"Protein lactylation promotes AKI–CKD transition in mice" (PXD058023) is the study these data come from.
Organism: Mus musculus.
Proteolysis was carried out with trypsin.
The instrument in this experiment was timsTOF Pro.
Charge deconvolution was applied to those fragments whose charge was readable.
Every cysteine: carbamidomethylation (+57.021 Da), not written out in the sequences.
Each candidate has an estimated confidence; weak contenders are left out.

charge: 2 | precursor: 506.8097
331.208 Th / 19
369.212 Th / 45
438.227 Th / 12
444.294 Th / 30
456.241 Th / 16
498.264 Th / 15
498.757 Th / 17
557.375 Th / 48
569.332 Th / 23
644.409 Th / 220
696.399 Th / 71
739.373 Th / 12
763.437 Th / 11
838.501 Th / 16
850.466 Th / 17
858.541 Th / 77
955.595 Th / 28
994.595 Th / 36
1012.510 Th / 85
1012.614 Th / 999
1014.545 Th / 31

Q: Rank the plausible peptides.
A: GPK(+86.04)SLIGVR
Estimated probability: 0.90

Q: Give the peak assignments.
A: y3 at 331.208 | y4 at 444.294 | y5 at 557.375 | y6 at 644.409 | y7 at 858.541 | y8 at 955.595 | b3 at 369.212 | b4 at 456.241 | b5 at 569.332 | b8 at 838.501 | b4-H2O at 438.227 | prec at 1012.614

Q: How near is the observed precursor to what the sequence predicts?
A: Using the theoretical m/z of 506.8111, one obtains an error of -2.8 ppm.

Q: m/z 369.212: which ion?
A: The peak at m/z 369.212 belongs to b3, i.e. the first 3 residues (GPK), charge 1+.

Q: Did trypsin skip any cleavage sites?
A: Missed cleavages: none.